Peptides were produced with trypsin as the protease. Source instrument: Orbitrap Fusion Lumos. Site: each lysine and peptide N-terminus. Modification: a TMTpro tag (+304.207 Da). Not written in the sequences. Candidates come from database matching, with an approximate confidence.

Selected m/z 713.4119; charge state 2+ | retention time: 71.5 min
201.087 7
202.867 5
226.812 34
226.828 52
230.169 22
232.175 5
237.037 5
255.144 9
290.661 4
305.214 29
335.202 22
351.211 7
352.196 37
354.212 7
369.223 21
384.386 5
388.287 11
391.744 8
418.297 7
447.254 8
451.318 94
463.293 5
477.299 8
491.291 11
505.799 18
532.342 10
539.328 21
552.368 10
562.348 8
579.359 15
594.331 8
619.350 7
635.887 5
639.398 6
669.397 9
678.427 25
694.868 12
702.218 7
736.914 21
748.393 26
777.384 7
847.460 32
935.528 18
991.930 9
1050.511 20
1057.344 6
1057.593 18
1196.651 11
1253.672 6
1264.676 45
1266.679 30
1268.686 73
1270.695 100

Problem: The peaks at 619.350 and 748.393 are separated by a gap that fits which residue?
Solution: For a gap of 129.043, the match is glutamate (E), with residue mass 129.043.

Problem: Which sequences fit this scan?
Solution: WGAEVPLPPR
Estimated probability: 99%

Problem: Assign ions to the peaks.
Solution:
255.144	y(2)-NH3
305.214	tag ion
351.211	y(3)-H2O
352.196	y(3)-NH3
369.223	y(3)
463.293	a(1)
491.291	b(1)
579.359	y(5)
619.350	b(3)
678.427	y(6)
748.393	b(4)
847.460	b(5)
935.528	y(9)
1057.593	b(7)

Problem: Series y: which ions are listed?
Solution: y3, y5, y6 and y9.

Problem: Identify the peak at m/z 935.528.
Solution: m/z 935.528 represents y(9), namely the last 9 residues (GAEVPLPPR), charge 1+.